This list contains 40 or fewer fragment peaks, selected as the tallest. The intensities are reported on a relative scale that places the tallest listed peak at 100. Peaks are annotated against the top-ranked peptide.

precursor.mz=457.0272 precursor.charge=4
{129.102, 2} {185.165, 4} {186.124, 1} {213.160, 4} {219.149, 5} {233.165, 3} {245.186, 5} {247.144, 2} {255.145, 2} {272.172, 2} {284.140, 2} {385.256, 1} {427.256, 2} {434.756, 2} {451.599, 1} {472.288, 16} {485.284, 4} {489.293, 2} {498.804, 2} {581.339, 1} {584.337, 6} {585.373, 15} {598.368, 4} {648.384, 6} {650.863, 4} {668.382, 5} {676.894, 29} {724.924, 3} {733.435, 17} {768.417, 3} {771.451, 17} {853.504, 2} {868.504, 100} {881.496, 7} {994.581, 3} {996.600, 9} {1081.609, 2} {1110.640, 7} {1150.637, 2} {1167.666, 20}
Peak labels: y2 = 272.17, y3 = 385.26, y4 = 472.29, y5 = 585.37, y6 = 771.45, y7 = 868.50, y7++ = 434.76, y8 = 996.60, y8++ = 498.80, y9 = 1110.64, y10 = 1167.67, y10++ = 584.34, y11++ = 648.38, y12++ = 676.89, y12+++ = 451.60, y13++ = 733.44, y13+++ = 489.29, y2-NH3 = 255.15, y10-NH3 = 1150.64, y12-NH3++ = 668.38, y13-NH3++ = 724.92, a2 = 233.17, internal-VI-CO = 185.17, internal-GK = 186.12, internal-VI = 213.16, internal-FV-CO = 219.15, internal-FV = 247.14, internal-PW = 284.14
Ranked matches: {"IFVIGKGNKPWISLPR": "confident"}
Molecular formula: C88H141N23O19 | Precursor mass error: +1.2 ppm | Explained intensity: 88% | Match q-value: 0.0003 | Precursor neutral mass: 1824.080 Da | Specificity: one end was not made by the enzyme

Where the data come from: Organism of origin: Mus musculus. Conditions of this sample: strain: CBB6F1; material: mandible (dentary); genotype: wild type; treatment: post-mortem at 21 °C; time: 24 h post-mortem. Digestion of the proteins employed trypsin. The instrument used was Q Exactive.